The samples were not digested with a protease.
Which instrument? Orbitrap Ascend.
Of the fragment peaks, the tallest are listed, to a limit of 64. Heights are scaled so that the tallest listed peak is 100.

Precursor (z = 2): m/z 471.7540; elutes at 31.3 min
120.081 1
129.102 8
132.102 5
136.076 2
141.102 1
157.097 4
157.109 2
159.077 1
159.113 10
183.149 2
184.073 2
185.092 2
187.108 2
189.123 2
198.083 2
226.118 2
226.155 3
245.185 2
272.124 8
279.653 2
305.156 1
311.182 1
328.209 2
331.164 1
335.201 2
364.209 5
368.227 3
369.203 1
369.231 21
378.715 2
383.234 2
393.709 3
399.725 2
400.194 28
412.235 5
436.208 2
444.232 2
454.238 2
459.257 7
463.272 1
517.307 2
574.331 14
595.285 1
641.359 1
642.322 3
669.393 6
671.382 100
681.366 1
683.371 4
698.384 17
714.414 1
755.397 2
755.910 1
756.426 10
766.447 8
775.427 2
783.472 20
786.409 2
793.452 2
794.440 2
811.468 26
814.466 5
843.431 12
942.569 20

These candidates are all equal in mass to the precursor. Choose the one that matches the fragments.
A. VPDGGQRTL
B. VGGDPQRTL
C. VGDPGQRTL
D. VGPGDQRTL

Answer: C, VGDPGQRTL. Matches among the b and y ions: 4 for A, 6 for B, 9 for C and 6 for D.

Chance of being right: 0.99
Fragment assignments: 132.102 (y1), 517.307 (y4), 574.331 (y5), 671.382 (y6), 786.409 (y7), 393.709 (y7^2), 843.431 (y8), 157.097 (b2), 272.124 (b3), 129.102 (a2)